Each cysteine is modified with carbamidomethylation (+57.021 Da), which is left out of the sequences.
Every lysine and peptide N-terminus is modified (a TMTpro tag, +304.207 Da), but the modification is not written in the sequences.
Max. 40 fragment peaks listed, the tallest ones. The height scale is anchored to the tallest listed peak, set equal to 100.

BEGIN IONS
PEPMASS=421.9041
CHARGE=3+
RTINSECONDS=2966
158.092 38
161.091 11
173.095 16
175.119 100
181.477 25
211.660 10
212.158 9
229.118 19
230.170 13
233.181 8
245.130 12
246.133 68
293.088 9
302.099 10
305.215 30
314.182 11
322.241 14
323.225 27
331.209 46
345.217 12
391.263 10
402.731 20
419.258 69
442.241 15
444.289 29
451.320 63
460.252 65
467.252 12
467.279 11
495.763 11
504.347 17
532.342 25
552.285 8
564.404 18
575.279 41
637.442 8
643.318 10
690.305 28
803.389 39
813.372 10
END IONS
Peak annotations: y1-NH3 158.092; y1 175.119; internal LD 229.118; internal DEG 302.099; cleaved tag 305.215; y3-NH3 314.182; y3 331.209; b3 2+ 345.217; b4 2+ 402.731; y4-H2O 442.241; y4 460.252; b5 2+ 467.252; b6 2+ 495.763; y5 575.279; y6 690.305; y7 803.389
Peptide call: RLDDEGVR
Confidence: secure
Lower-ranked matches: none
Monoisotopic mass: 1262.6904 Da; Error: +0.1 ppm; Backbone bonds with an ion: 7 of 7; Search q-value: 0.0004; Organism: Mus musculus; Residues whose order the peaks leave open: none

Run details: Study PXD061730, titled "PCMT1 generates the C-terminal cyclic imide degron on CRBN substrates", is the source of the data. Organisms in this study: Homo sapiens and Mus musculus. The sample: run type: fraction series; material: hippocampus; tmt channels: wild type and Crbn knockout mice (4 each); fraction: 7. The proteins underwent trypsin digestion. Spectra were recorded on Orbitrap Eclipse using HCD fragmentation.